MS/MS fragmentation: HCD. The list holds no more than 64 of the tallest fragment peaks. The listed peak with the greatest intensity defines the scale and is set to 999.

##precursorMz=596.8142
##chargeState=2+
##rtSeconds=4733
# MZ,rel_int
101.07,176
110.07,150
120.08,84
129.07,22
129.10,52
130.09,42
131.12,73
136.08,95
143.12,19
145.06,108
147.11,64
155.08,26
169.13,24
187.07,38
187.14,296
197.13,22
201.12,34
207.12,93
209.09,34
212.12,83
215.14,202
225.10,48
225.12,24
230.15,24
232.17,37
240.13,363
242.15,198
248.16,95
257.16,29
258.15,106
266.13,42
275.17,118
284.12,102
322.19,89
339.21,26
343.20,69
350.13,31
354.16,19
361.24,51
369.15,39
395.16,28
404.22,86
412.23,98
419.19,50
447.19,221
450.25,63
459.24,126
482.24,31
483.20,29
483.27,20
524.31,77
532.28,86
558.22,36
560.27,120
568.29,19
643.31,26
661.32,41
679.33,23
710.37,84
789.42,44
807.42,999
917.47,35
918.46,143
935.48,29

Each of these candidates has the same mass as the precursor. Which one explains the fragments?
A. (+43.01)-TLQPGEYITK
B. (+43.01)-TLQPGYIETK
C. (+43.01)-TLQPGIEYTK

A. Number of matched b and y ions: 10 for A, 8 for B and 8 for C.

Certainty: high
Annotation:
y7 807.42
b2-H2O 240.13
int. IT-CO 187.14
int. PGEY 447.19
int. IT 215.14
int. LQ 242.15
immonium Q 101.07
y8-NH3 918.46
y8-H2O^2 459.24
int. PGEYI 560.27
b1 145.06
b2 258.15
int. PGE 284.12
immonium Y 136.08
y2 248.16
y7^2 404.22
y6 710.37
y4 524.31
y1 147.11
y1-H2O 129.10
y3 361.24
y7-H2O 789.42
y1-NH3 130.09
int. PGEYIT 661.32
int. GE 187.07
y8-H2O 917.47
int. GEY 350.13
y8 935.48
int. PG 155.08
a2 230.15
int. IT-H2O 197.13